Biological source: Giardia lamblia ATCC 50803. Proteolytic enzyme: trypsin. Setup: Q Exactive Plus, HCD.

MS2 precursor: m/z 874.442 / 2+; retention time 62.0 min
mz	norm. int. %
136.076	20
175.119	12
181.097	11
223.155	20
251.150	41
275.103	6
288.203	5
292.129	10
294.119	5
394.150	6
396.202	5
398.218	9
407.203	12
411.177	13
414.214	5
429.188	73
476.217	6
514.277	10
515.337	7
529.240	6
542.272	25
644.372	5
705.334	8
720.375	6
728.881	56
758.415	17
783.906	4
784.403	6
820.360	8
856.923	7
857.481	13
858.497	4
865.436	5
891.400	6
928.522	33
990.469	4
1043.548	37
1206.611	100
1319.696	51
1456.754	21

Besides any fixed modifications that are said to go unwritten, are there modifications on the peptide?
No reportable modification.

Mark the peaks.
136.076: imm(Y) | 175.119: y1 | 223.155: int HL-CO | 251.150: int HL | 275.103: b2-NH3 | 288.203: y2 | 292.129: b2 | 411.177: b3-H2O | 414.214: int HLY | 429.188: b3 | 514.277: a4 | 529.240: int HLYD | 542.272: b4 | 644.372: y5 | 705.334: b5 | 720.375: y12-NH3++ | 728.881: y12++ | 758.415: y6 | 783.906: y13-H2O++ | 784.403: y13-NH3++ | 820.360: b6 | 857.481: y7 | 865.436: prec-H2O++ | 891.400: b7 | 928.522: y8 | 990.469: b8 | 1043.548: y9 | 1206.611: y10 | 1319.696: y11 | 1456.754: y12

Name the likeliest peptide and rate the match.
YQHLYDAVNEQVLR
Confidence: almost certain, 99%

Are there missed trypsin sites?
Zero missed sites.